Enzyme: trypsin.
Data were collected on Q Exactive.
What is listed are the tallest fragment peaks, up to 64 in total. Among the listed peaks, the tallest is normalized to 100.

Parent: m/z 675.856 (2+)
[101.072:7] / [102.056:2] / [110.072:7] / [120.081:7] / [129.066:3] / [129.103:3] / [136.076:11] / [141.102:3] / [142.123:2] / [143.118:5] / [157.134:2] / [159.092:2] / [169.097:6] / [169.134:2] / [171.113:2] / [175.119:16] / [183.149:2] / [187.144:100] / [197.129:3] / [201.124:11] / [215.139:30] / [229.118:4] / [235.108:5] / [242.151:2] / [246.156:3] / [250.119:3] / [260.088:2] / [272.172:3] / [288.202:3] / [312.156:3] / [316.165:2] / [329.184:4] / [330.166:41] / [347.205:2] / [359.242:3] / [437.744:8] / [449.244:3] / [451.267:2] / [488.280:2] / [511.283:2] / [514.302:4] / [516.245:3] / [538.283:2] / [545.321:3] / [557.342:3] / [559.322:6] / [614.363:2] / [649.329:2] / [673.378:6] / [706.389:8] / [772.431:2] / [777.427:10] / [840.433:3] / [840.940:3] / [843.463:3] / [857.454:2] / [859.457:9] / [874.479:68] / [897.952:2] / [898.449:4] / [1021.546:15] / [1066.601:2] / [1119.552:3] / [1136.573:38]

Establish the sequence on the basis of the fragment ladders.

The precursor m/z of 675.856 at charge 2+ translates to a neutral mass of 1349.697 Da.

For the y series, read from the C-terminus and start from water plus a proton (19.018):
y1 175.119: +156.101 = R
y2 246.156: +71.037 = A
y3 359.242: +113.086 = L/I
y4 488.280: +129.038 = E
y5 559.322: +71.042 = A
y6 706.389: +147.067 = F
y7 777.427: +71.038 = A
y8 874.479: +97.052 = P
y9 1021.546: +147.067 = F
y10 1136.573: +115.027 = D
What is left from the last y ion to MH+: 214.13 = perhaps L/I + T (order unknown)

Here is the b series, read from the N-terminus and starting from a proton (1.007):
b2 215.139: +214.132 = perhaps L/I + T (order unknown)
b3 330.166: +115.027 = D

Reading, N- to C-terminus: (214.132 Da)DFPAFAELAR (unresolved stretches are given as masses). L is written for L/I.

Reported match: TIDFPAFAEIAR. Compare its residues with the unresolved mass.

214.132 Da is TI, whose residues add up to 214.132.
Calculated mass 1349.698 Da; observed 1349.697 Da.

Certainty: 0.99
What each peak is: Imm-E = 102.056, Imm-F = 120.081, int PA-CO = 141.102, int PA = 169.097, y1 = 175.119, a2 = 187.144, b2-H2O = 197.129, int ID-CO = 201.124, b2 = 215.139, int ID = 229.118, y2 = 246.156, b3-H2O = 312.156, int FPA = 316.165, b3 = 330.166, y3 = 359.242, y8(2+) = 437.744, y4 = 488.280, y9(2+) = 511.283, int PAFAE = 516.245, y5 = 559.322, y6 = 706.389, y7 = 777.427, y8-NH3 = 857.454, y8 = 874.479, y9 = 1021.546, y10-NH3 = 1119.552, y10 = 1136.573